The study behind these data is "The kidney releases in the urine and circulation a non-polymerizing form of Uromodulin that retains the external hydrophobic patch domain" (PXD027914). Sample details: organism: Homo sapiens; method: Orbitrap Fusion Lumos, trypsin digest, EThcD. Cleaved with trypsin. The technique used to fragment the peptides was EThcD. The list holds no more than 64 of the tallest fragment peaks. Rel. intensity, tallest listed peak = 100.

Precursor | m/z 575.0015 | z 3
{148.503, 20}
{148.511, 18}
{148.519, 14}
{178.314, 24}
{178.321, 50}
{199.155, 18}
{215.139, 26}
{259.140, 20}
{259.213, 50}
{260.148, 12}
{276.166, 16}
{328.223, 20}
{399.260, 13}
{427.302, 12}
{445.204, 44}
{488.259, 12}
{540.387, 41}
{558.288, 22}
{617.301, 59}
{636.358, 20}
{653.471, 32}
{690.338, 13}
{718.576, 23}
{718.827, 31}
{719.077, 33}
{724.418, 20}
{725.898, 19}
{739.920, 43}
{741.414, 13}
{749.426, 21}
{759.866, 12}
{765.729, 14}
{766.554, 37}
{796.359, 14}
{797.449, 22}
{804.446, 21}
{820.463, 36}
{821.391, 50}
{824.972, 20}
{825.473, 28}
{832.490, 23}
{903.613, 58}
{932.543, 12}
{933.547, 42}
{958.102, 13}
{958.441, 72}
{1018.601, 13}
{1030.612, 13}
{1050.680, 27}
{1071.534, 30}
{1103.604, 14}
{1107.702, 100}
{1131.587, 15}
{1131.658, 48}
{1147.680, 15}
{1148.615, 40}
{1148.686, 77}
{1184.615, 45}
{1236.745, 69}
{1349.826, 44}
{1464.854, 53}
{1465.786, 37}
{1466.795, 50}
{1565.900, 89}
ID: IKAPILLHFGELDTR - 0.99
Modified residues: none; Monoisotopic mass: 1721.9828 Da; Error: -0.1 ppm; Intensity explained: 54%; Backbone bonds with an ion: 13 of 14; Order not shown by the fragments: A3-P4
Labelled peaks: {"259.140": "y2-NH3", "259.213": "c2", "260.148": "z2", "276.166": "y2", "427.302": "c4", "488.259": "z4", "540.387": "c5", "617.301": "z5", "653.471": "c6", "690.338": "y6", "724.418": "b13²⁺", "741.414": "y13²⁺", "766.554": "c7", "797.449": "z14²⁺", "821.391": "z7", "903.613": "c8", "958.441": "z8", "1050.680": "c9", "1071.534": "z9", "1107.702": "c10", "1184.615": "z10", "1236.745": "c11", "1349.826": "c12", "1464.854": "c13", "1465.786": "z13", "1466.795": "z13+H", "1565.900": "c14"}